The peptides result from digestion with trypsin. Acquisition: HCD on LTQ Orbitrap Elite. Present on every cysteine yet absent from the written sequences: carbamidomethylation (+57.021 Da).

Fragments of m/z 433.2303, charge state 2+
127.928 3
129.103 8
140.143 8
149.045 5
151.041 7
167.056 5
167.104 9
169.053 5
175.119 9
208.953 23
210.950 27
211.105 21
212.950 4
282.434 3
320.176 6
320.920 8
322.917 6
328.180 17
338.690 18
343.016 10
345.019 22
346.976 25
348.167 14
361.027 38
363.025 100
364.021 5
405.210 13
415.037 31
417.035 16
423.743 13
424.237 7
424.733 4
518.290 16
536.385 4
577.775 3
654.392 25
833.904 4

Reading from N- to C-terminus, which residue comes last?
R (arginine).

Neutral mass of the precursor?
That works out to 864.446 Da: (m/z − 1.00728) × 2.

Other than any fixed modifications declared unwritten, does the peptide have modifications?
Yes, this peptide has cyclisation to pyroglutamate on the N-terminus.

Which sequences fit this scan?
[-17.0265]-QVHLTER
Chance of being right: 95%

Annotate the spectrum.
y(1) 175.119; b(2) 211.105; a(3) 320.176; y(5)++ 328.180; b(3) 348.167; y(3) 405.210; y(4) 518.290